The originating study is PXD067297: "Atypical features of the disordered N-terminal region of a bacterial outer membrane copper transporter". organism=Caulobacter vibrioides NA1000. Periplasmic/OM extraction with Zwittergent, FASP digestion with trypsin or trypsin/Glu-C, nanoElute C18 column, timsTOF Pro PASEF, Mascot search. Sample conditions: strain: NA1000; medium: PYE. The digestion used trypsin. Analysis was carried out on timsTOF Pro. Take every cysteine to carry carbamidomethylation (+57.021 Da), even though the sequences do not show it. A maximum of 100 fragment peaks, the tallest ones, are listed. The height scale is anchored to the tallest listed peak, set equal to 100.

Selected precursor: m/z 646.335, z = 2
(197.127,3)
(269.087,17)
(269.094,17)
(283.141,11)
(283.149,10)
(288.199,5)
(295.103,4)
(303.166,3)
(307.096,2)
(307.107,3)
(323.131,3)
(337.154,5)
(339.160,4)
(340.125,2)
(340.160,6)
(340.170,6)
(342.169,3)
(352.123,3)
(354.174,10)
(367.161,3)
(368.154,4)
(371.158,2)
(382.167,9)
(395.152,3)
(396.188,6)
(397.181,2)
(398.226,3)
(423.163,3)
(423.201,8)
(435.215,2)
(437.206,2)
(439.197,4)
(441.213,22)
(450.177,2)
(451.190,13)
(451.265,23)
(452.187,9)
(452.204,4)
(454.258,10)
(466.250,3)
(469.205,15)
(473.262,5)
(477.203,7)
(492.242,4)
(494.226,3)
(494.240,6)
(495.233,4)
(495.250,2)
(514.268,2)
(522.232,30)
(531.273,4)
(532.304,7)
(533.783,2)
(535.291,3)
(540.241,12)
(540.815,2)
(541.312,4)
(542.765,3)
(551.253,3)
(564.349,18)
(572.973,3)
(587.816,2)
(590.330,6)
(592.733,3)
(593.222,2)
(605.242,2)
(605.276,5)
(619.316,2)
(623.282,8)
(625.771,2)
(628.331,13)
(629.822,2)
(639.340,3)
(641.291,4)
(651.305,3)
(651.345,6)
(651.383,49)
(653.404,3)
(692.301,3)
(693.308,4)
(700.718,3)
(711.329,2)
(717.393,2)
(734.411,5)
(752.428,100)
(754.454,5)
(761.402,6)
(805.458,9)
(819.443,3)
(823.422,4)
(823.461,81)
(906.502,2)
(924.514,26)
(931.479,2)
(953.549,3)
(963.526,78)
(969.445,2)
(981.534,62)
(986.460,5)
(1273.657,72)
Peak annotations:
- 288.20: y2
- 340.16: a5
- 368.15: b5
- 451.19: b6-H2O
- 451.27: y3
- 469.21: b6
- 522.23: b7-H2O
- 540.24: b7
- 564.35: y4
- 623.28: b8-H2O
- 641.29: b8
- 651.38: y5
- 734.41: y6-H2O
- 752.43: y6
- 805.46: y7-H2O
- 823.46: y7
- 906.50: y8-H2O
- 924.51: y8
- 963.53: y9-H2O
- 981.53: y9
- 986.46: b11-H2O
Candidates, best first:
1. N[Ammonia-loss]GGVGTATSLYIR, 70%
Measured neutral mass: 1290.655 Da